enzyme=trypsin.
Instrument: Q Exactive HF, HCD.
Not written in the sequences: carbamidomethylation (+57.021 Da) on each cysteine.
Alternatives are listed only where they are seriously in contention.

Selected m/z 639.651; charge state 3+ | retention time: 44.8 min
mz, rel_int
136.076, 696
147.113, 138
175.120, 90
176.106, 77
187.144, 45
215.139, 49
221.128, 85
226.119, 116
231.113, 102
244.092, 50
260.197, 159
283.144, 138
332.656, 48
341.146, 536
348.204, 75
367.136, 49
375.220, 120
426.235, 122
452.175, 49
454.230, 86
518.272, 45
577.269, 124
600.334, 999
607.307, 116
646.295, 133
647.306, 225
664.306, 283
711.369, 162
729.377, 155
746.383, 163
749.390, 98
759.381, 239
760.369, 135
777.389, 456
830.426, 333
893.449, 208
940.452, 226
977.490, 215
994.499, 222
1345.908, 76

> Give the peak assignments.
imm(Y) = 136.076; y1 = 147.113; PQ internal = 226.119; QD internal = 244.092; y2 = 260.197; b6^2 = 332.656; PQD internal = 341.146; b3 = 348.204; HND internal = 367.136; y3 = 375.220; PQDL internal = 454.230; b5 = 577.269; y5 = 600.334; b6-H2O = 646.295; b6 = 664.306; y6-H2O = 711.369; y6 = 729.377; a7 = 749.390; b7-H2O = 759.381; b7-NH3 = 760.369; b7 = 777.389; y7 = 830.426; b8 = 940.452; y8 = 977.490

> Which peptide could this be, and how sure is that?
PLHNDSLYFTEPQDLK - secure, 99%

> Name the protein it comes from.
Acyltransferase MbtK/IucB-like conserved domain-containing protein (SMACR_07440, A0A8S8ZIL9), residues 57 to 72.

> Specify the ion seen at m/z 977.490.
Identity of m/z 977.490: y8 - the last 8 residues (FTEPQDLK), charge 1+.